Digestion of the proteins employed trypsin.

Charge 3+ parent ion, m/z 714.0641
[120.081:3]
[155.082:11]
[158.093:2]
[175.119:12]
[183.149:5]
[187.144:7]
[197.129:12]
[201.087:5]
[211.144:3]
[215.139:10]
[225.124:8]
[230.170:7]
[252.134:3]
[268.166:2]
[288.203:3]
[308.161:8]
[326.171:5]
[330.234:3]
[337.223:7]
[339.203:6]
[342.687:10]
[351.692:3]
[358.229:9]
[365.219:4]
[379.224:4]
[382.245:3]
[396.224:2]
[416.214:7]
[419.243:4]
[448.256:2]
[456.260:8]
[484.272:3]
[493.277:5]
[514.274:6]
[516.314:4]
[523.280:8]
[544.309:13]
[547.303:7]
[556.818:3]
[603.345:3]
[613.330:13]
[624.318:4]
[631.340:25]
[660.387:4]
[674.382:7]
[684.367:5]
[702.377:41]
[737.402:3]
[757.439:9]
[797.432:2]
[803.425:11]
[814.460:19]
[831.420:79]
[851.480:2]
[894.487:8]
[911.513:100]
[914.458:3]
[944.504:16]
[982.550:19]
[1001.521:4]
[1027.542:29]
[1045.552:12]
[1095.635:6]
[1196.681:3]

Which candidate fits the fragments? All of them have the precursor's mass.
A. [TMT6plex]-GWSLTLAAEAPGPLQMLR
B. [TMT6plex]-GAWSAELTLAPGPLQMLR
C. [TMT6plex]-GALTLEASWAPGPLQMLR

The answer is B.

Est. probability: 99%
Ions assigned:
175.119,y1
288.203,y2
419.243,y3
547.303,y4
660.387,y5
757.439,y6
379.224,y6++
814.460,y7
911.513,y8
456.260,y8++
982.550,y9
1095.635,y10
1196.681,y11
358.229,b2
544.309,b3
631.340,b4
702.377,b5
831.420,b6
944.504,b7
1045.552,b8
158.093,y1-NH3
797.432,y7-NH3
894.487,y8-NH3
613.330,b4-H2O
684.367,b5-H2O
1027.542,b8-H2O
330.234,a2
516.314,a3
603.345,a4
674.382,a5
803.425,a6
155.082,internal PG
183.149,internal PL-CO
187.144,internal LT-CO
197.129,internal LT-H2O
201.087,internal AE
211.144,internal PL
215.139,internal LT
252.134,internal PGP
268.166,internal GPL
339.203,internal PLQ
365.219,internal PGPL
396.224,internal GPLQ
493.277,internal PGPLQ
624.318,internal PGPLQM
230.170,intact tag